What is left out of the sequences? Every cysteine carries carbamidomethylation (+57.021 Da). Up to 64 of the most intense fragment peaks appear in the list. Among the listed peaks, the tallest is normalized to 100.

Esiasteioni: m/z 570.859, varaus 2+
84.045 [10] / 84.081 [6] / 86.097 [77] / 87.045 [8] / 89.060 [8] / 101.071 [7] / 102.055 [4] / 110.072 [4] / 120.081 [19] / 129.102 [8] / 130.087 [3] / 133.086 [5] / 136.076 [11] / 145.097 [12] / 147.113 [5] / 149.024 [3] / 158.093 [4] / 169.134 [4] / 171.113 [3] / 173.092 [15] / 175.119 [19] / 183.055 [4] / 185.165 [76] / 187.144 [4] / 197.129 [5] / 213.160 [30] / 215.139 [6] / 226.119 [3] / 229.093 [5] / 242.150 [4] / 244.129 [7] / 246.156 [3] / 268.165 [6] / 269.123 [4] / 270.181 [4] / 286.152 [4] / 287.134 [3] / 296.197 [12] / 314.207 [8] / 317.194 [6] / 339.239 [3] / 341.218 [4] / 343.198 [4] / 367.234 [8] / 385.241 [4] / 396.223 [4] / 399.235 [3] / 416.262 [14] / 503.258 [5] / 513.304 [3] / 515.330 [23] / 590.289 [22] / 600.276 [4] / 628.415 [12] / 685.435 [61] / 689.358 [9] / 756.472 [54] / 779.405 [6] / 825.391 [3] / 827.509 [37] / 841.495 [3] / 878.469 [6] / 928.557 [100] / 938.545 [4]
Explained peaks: 175.119 (y_1 +R); 246.156 (y_2 +A); 317.194 (y_3 +A); 416.262 (y_4 +V); 515.330 (y_5 +V); 628.415 (y_6 +L); 685.435 (y_7 +G); 756.472 (y_8 +A); 827.509 (y_9 +A); 928.557 (y_10 +T); 213.160 (b_2 +VI); 314.207 (b_3 +T); 385.241 (b_4 +A); 513.304 (b_6 +AG); 158.093 (y_1-NH3); 399.235 (y_4-NH3); 296.197 (b_3-H2O); 367.234 (b_4-H2O); 185.165 (a_2); 145.097 (int. TA-CO); 171.113 (int. GL); 173.092 (int. TA); 187.144 (int. IT-CO); 197.129 (int. IT-H2O); 215.139 (int. IT); 226.119 (int. TAA-H2O); 242.150 (int. AGL); 244.129 (int. TAA); 270.181 (int. GLV); 341.218 (int. AGLV); 86.097 (L/I immonium)
First choice: VITAAGLVVAAR (confidence 99%)
Calculated mass: 1139.7026 Da
Matched intensity: 75%
Cleavages seen: 10 of 11
Neutral mass: 1139.703 Da
Residues whose order the peaks leave open: V1-I2

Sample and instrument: Peptides were generated by digestion with trypsin. MS used: Q Exactive. These are deconvoluted peaks, so an ion of higher charge, the precursor included, can appear at its 1+ m/z.